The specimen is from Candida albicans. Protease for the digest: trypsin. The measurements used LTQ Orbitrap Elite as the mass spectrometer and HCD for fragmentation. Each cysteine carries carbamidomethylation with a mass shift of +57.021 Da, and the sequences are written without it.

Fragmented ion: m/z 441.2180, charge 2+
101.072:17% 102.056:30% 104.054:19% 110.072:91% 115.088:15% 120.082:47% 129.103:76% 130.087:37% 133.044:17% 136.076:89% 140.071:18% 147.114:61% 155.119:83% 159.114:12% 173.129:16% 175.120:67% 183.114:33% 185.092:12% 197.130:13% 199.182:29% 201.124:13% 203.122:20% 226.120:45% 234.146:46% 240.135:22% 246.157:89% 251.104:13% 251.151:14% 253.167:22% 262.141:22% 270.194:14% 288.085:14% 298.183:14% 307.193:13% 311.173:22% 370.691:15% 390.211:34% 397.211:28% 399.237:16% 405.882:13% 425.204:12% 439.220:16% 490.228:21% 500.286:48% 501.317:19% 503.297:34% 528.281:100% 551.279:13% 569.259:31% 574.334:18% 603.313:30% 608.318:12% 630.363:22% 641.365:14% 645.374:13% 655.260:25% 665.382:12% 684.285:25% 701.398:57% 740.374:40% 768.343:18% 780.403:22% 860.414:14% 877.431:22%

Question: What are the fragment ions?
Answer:
- y1-H2O, 129.103
- y1-NH3, 130.087
- Imm-Y, 136.076
- y1, 147.114
- a2, 199.182
- y2, 262.141
- y3, 425.204
- b4-H2O, 439.220
- y5, 655.260
- y6, 768.343

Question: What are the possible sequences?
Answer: ILDDYDK
Confidence: 98%

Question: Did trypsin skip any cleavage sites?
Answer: There are none.